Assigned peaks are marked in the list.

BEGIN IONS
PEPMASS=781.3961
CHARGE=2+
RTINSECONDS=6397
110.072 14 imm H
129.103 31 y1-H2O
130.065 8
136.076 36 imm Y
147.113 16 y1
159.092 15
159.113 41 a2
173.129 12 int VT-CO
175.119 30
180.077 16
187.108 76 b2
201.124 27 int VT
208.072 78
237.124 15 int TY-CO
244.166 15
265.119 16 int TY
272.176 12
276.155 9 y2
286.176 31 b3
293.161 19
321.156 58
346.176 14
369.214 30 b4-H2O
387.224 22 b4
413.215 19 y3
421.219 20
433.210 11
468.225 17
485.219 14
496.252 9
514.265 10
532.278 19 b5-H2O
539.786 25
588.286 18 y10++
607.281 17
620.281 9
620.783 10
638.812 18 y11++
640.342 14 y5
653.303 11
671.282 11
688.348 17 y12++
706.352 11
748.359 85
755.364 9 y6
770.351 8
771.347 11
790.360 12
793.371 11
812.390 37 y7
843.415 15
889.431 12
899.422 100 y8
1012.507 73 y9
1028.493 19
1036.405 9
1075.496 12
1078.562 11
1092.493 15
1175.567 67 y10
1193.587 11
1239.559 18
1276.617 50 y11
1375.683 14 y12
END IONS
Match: SVVTYLSGDNLHEK [99%]
Molecular formula: C68H108N18O24 | Monoisotopic mass: 1560.7784 Da | Precursor error: -0.5 ppm | Backbone bonds with an ion: 11 of 13 | From protein: LD36341p (Smg5, Q9V414) | Residues: 1129-1142 | Protein's organism: Drosophila melanogaster

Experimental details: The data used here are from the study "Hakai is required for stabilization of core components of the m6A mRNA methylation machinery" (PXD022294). Sample from Drosophila melanogaster. Conditions of this sample: strain: S2R+; material: cells; genotype: control knockdown (lacZ dsRNA). Proteins were cut into peptides with trypsin. Note that the data were acquired on Q Exactive Plus with HCD fragmentation.